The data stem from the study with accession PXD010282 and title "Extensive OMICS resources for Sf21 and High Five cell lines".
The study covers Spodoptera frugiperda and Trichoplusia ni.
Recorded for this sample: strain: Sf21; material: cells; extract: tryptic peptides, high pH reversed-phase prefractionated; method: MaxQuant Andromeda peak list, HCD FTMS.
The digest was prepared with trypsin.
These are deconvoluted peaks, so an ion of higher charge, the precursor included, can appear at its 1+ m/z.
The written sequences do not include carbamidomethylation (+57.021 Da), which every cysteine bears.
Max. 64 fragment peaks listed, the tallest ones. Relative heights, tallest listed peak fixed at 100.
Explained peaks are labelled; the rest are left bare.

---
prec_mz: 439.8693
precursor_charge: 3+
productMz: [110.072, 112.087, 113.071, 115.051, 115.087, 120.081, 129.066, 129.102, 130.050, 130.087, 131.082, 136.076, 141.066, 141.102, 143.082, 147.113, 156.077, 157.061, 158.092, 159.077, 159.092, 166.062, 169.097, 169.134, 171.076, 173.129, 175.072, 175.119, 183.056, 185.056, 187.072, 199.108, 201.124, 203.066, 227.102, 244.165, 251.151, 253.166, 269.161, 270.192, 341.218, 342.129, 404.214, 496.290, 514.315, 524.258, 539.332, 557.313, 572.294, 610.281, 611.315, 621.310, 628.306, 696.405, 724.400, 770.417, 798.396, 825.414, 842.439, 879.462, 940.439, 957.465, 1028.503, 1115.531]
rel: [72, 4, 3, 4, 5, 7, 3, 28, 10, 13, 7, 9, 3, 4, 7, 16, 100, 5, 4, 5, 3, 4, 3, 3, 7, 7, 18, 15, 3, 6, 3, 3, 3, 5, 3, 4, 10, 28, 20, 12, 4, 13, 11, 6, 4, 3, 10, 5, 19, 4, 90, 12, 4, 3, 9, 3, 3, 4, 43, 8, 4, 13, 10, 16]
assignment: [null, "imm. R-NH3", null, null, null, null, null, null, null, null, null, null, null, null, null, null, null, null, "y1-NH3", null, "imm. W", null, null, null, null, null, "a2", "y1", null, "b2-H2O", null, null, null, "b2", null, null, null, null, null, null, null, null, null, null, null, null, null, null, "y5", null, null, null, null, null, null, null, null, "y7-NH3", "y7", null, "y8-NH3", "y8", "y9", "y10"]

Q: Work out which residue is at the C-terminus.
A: That is arginine (R).

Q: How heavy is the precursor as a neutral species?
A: 1316.586 Da; that is (m/z − 1.00728) times 3.

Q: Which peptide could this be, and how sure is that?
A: DSSADNRPGGWR
Match probability: 99%

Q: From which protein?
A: Eukaryotic translation initiation factor 4B (LOC118270046, A0A9R0D660, Spodoptera frugiperda), residues 221 to 232 (not unique: other genes encoding it, 2).

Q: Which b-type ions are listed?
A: b2.

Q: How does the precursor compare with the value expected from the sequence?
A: The m/z calculates to 439.8692, so the error is +0.2 ppm.